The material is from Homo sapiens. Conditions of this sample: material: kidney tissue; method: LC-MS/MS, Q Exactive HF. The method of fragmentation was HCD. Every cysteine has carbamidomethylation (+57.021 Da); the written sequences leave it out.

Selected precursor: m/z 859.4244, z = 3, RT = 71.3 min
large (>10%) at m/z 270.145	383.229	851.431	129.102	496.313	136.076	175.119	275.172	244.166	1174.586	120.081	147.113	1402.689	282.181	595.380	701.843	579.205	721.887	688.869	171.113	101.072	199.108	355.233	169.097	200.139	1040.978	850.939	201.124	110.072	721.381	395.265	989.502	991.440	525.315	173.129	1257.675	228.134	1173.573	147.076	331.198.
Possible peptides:
  TPALIVYGDQDPMGQTSFEHLKQ via the M+1 peak 0.90
Chemical formula: C114H175N29O37S | Bonds covered: 11 of 22 | Protein match: Putative protein-lysine deacylase ABHD14B (ABHD14B, Q96IU4) | Stretches of unproven order: T1-P2, Y7-D11, P12-M13, G14-Q15, T16-E19, H20-L21
Annotated peaks:
b3: 270.145
b4: 383.229
b5: 496.313
Y immonium: 136.076
y2: 275.172
y10: 1174.586
F immonium: 120.081
y12: 1402.689
internal PAL: 282.181
b6: 595.380
y12++: 701.843
a2: 171.113
Q immonium: 101.072
b2: 199.108
a4: 355.233
internal PA: 169.097
H immonium: 110.072
internal PALI: 395.265
y8: 989.502
y4: 525.315
b11: 1173.573
y1: 147.076